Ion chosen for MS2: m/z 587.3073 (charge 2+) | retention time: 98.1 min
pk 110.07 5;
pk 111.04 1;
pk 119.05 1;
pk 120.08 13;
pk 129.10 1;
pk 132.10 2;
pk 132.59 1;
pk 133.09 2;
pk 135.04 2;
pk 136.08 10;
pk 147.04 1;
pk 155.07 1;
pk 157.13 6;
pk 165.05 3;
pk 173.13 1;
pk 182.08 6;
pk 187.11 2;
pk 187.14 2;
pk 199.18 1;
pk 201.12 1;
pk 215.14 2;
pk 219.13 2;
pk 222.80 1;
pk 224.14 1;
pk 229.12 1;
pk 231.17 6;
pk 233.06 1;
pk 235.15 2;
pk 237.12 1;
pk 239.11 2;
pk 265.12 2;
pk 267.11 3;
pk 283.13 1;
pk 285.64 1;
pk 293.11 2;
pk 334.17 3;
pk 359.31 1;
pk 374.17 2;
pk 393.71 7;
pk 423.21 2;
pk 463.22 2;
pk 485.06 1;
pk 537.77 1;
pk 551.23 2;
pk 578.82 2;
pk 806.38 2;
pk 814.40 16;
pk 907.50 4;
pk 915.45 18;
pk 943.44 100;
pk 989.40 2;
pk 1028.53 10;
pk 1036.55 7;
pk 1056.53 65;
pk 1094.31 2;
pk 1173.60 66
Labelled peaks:
943.44 → b7
1173.60 → prec
1056.53 → b8
915.45 → a7
814.40 → b6
120.08 → imm. F
1028.53 → a8
1036.55 → y8
231.17 → y2
110.07 → imm. H
907.50 → y7
267.11 → b2
334.17 → b5 2+
423.21 → b3
374.17 → int. PFE
463.22 → b7-H2O 2+
239.11 → a2
285.64 → b4 2+
Top candidate: HERFPFELV, possible or HERFPFEIV, possible
I/L variants: identical fragment masses.
Neutral mass: 1172.600 Da

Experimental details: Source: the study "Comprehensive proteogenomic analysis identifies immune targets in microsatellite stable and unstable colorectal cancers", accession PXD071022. Sampled organism(s): Homo sapiens. The sample: material: primary tumor tissue (large intestine); clinical group: mucinous adenocarcinoma; extract: HLA class I peptides (W6/32 immunoprecipitation). Note that the peptides were measured with no protease digestion. Instrument: Orbitrap Ascend.